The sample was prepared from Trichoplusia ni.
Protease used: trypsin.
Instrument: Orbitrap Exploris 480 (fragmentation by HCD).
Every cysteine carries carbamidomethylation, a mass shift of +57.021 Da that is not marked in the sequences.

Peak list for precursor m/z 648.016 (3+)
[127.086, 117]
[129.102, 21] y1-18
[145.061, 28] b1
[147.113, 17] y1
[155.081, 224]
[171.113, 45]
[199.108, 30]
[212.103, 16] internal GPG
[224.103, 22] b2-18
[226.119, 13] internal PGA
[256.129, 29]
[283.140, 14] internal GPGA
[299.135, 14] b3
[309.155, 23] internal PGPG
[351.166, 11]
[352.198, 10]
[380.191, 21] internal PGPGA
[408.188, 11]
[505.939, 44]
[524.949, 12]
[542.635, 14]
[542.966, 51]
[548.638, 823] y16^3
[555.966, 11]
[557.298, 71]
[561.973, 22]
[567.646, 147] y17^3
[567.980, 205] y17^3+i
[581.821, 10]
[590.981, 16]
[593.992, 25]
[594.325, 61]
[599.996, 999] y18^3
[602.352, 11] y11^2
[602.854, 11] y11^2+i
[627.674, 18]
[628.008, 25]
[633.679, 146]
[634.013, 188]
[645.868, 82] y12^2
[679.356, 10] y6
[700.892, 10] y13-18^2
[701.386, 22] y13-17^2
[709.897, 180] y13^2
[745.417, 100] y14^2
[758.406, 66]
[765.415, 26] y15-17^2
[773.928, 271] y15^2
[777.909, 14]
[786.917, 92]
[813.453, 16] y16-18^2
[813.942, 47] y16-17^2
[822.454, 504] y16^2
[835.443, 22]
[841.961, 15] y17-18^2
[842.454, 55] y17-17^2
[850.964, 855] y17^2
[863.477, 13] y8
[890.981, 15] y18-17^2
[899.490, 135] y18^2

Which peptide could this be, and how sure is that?
(+43.01)-TPGPGAQSALRALARSSMK
Confidence: high, 85%
Other candidates: n/a